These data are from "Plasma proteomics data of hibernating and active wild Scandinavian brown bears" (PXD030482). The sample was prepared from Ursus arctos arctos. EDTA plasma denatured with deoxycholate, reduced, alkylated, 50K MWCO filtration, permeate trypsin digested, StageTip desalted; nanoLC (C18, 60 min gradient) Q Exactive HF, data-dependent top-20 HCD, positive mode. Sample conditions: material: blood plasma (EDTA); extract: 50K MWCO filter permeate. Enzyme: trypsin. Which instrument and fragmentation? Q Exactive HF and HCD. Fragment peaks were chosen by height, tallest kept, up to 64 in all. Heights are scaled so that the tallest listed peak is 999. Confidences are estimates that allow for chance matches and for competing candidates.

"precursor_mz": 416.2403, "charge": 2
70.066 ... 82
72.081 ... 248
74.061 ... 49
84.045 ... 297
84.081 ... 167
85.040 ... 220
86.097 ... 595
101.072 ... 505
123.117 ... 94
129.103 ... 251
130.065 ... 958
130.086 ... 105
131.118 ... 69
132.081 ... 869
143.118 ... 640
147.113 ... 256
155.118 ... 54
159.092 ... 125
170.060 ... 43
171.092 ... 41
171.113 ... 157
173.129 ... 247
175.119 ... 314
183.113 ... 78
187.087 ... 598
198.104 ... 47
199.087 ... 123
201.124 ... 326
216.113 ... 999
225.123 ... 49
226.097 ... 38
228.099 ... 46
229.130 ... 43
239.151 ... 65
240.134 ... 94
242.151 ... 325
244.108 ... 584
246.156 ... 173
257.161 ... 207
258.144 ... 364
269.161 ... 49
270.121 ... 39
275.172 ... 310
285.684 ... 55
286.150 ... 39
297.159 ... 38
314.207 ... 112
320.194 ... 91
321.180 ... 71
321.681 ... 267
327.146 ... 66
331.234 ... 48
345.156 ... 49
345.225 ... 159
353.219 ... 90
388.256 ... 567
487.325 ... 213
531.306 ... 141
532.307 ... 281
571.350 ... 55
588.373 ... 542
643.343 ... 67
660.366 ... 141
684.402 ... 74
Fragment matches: immonium V (72.081); immonium T (74.061); immonium Q-NH3 (84.045); immonium K-NH3 (84.081); immonium L/I (86.097); immonium Q (101.072); y1-H2O (129.103); y1-NH3 (130.086); y1 (147.113); immonium W (159.092); a2 (216.113); b2-H2O (226.097); b2 (244.108); y2-H2O (257.161); y2-NH3 (258.144); y2 (275.172); y5-H2O 2+ (285.684); internal TVL (314.207); b3-H2O (327.146); b3 (345.156); y3 (388.256); y4 (487.325); y5-NH3 (571.350); y5 (588.373)
Leading candidate: GWTVLQK
Match probability: 0.99
Mods: none | Precursor error: +1.2 ppm | Bonds covered: 5 of 6 | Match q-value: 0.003 | Precursor neutral mass: 830.466 Da | Stretches of unproven order: G1-W2